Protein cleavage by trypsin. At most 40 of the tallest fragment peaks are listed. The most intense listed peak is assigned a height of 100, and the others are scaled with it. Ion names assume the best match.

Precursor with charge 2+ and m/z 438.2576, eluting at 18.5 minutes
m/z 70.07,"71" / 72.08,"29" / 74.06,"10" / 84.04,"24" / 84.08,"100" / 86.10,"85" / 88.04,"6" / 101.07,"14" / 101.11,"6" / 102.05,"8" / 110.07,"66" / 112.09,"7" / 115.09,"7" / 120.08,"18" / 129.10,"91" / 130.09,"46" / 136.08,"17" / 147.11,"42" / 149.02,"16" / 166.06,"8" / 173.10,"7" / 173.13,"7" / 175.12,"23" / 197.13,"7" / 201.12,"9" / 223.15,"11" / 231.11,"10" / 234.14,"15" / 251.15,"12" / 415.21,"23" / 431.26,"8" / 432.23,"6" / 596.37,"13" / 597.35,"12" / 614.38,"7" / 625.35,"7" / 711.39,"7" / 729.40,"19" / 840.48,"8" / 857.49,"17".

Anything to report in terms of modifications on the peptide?
No, none to report.

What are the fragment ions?
147.11: y1
234.14: y2
432.23: b3
729.40: b6
129.10: y1-H2O
130.09: y1-NH3
415.21: b3-NH3
625.35: b5-NH3
711.39: b6-H2O
101.07: a1
70.07: imm P
84.04: imm Q-NH3
84.08: imm K-NH3
86.10: imm L/I
101.11: imm K
112.09: imm R-NH3
120.08: imm F

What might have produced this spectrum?
QFRPLSK, firm, 98%

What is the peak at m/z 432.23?
The annotation at m/z 432.23 is b3, which stands for the first 3 residues (QFR), charge 1+.

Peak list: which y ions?
y1 and y2.

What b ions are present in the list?
b3 and b6.

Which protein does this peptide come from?
Eh domain containing/past-1-related (A0A3Q0KGY0), residues 119 to 125.